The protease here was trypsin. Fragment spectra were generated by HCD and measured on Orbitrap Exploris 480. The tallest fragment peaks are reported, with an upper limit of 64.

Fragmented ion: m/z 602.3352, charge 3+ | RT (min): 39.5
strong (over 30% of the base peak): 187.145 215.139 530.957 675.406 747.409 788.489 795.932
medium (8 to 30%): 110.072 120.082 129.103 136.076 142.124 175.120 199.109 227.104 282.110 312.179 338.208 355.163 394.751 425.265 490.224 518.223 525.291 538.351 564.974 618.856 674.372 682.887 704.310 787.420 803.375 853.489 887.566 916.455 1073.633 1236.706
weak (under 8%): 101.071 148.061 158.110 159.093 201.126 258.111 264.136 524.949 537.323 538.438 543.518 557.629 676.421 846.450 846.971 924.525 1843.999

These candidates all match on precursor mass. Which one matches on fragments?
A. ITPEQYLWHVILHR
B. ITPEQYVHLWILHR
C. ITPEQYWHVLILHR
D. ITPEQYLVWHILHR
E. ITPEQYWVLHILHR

E, i.e. ITPEQYWVLHILHR. Totals of matched b and y ions: 13 for A, 13 for B, 14 for C, 15 for D and 18 for E.

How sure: high
Ion assignments: y1 175.120 | y2 312.179 | y3 425.265 | y4 538.351 | y5 675.406 | y5^2 338.208 | y6 788.489 | y6^2 394.751 | y7 887.566 | y8 1073.633 | y8^2 537.323 | y9 1236.706 | y9^2 618.856 | y10^2 682.887 | y12^2 795.932 | y12^3 530.957 | y13^2 846.450 | b2 215.139 | b12^2 747.409 | y10-17^2 674.372 | y12-17^2 787.420 | a2 187.145 | internal-TP 199.109 | internal-PE 227.104 | internal-EQ 258.111 | internal-PEQ 355.163 | internal-PEQY 518.223 | internal-PEQYW 704.310 | internal-PEQYWV 803.375 | immonium Q 101.071 | immonium H 110.072 | immonium Y 136.076 | immonium W 159.093